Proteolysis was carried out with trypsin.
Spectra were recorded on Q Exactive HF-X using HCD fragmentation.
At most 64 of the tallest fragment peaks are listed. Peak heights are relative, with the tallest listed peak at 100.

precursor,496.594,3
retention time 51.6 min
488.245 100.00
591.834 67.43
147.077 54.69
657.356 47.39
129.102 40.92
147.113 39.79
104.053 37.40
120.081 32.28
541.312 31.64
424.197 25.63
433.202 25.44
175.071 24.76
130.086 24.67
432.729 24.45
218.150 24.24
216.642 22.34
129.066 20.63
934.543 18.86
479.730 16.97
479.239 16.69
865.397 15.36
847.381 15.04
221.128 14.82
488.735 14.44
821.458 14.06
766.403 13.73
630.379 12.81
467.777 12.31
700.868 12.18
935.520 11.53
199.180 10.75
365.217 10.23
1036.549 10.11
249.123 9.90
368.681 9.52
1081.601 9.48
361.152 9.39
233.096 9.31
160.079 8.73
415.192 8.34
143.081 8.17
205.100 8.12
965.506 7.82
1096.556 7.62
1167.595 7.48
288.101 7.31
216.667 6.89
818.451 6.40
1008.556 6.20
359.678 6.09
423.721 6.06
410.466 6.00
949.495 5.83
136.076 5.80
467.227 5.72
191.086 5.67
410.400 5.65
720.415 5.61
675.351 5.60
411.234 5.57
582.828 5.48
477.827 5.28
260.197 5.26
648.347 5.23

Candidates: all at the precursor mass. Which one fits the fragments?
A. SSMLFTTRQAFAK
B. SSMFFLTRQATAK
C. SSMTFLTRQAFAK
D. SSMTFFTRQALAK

Best fit: C

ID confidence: 0.99
Annotated peaks: M immonium at 104.05, F immonium at 120.08, y1-18 at 129.10, y1-17 at 130.09, a2 at 147.08, y1 at 147.11, b2 at 175.07, int(MT-28) at 205.10, y2 at 218.15, int(TF-28) at 221.13, int(MT) at 233.10, int(TF) at 249.12, b3-18 at 288.10, y3 at 365.22, y7^2 at 411.23, y8^2 at 467.78, y9^2 at 541.31, y10-18^2 at 582.83, y10^2 at 591.83, y11-18^2 at 648.35, y11^2 at 657.36, y12^2 at 700.87, y6 at 720.42, y7 at 821.46, y8 at 934.54, y9 at 1081.60